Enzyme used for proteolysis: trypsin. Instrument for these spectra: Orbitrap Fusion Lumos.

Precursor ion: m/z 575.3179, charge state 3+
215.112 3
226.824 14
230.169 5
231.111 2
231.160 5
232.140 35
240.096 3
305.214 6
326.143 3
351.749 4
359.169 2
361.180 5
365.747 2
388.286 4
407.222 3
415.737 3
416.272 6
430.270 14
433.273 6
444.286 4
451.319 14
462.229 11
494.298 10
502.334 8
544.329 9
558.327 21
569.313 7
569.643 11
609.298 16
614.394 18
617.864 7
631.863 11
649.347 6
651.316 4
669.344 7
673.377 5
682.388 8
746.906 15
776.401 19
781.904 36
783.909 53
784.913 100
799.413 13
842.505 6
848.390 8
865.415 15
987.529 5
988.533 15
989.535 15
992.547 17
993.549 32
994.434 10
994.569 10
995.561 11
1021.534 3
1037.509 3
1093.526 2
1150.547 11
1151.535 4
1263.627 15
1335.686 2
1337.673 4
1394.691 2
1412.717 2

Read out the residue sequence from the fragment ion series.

Precursor m/z = 575.3179, charge = 3+, neutral mass = 1722.932 Da.

Beginning at water plus a proton (19.018), read the y ions from the C-terminus:
y2 232.140: +213.122 = a gap (could be G + R, or N + V, in either order)
y3 361.180: +129.040 = E
y4 462.229: +101.049 = T
y5 609.298: +147.069 = F
y7 865.415: +256.117 = tentatively Q + Q
y9 1093.526: +228.111 = a gap (could be D + L/I, or E + V, or M + P, in either order)
y10 1150.547: +57.021 = G
y11 1263.627: +113.080 = L/I
From: last y ion; to: whole peptide (MH+); difference: 460.31 = R with the terminal +304.21

Result: (+304.21)-RLG(228.111 Da)(256.117 Da)FTE(213.122 Da), incomplete where a mass is shown. Read L as L or I.

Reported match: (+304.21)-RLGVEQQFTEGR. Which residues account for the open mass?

Gap 228.111 -> VE (228.111)
Gap 256.117 -> QQ (256.117)
Gap 213.122 -> GR (213.123)
Peptide mass: 1722.934 Da (calculated).

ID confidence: 0.99
Matched peaks: 232.140: y2, 361.180: y3, 462.229: y4, 609.298: y5, 865.415: y7, 1093.526: y9, 1150.547: y10, 1263.627: y11, 231.160: b1²⁺, 365.747: b4²⁺, 430.270: b5²⁺, 494.298: b6²⁺, 558.327: b7²⁺, 631.863: b8²⁺, 682.388: b9²⁺, 746.906: b10²⁺, 215.112: y2-NH3, 848.390: y7-NH3, 614.394: b3-NH3, 842.505: b5-NH3, 673.377: b9-H2O²⁺, 569.313: p-H2O³⁺, 569.643: p-NH3³⁺, 305.214: intact tag